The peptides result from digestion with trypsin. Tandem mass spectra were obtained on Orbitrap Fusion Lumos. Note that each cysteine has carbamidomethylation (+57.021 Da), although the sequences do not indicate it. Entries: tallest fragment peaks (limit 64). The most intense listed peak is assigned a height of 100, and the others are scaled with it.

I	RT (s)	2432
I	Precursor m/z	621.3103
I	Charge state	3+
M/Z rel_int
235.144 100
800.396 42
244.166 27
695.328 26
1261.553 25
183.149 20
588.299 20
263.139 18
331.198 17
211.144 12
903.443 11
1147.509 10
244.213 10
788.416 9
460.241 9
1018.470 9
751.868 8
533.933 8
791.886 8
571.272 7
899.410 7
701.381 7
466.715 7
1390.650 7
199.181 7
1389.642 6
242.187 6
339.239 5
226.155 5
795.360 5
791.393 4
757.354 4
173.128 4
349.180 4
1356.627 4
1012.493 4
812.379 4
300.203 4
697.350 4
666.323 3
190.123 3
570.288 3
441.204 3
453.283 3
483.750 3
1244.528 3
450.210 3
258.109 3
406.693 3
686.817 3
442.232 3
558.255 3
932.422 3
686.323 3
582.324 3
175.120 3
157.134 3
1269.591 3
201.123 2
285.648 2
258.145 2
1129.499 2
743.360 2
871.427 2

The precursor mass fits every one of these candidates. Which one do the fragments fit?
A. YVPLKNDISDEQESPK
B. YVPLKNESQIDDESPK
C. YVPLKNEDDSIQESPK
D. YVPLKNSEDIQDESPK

Chosen: C (YVPLKNEDDSIQESPK). The b and y ion matches total 11 for A, 11 for B, 15 for C and 10 for D.

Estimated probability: 0.99
Annotation:
235.144 a2
800.396 y14^2
244.166 y2
695.328 y12^2
1261.553 y11
183.149 PL-CO internal
588.299 y5
263.139 b2
331.198 y3
211.144 PL internal
903.443 y8
1147.509 y10
788.416 y7
460.241 y4
1018.470 y9
751.868 y13^2
533.933 y14^3
791.886 y14-NH3^2
571.272 y5-NH3
701.381 y6
1390.650 y12 isotope
1389.642 y12
242.187 LK internal
339.239 PLK internal
226.155 y2-H2O
791.393 y14-H2O^2
173.128 SI-CO internal
697.350 PLKNED internal
570.288 y5-H2O
453.283 PLKN internal
1244.528 y11-NH3
258.109 QE internal
686.817 y12-NH3^2
442.232 y4-H2O
686.323 y12-H2O^2
582.324 PLKNE internal
201.123 SI internal
285.648 y5-H2O^2
1129.499 y10-H2O
743.360 y13-NH3^2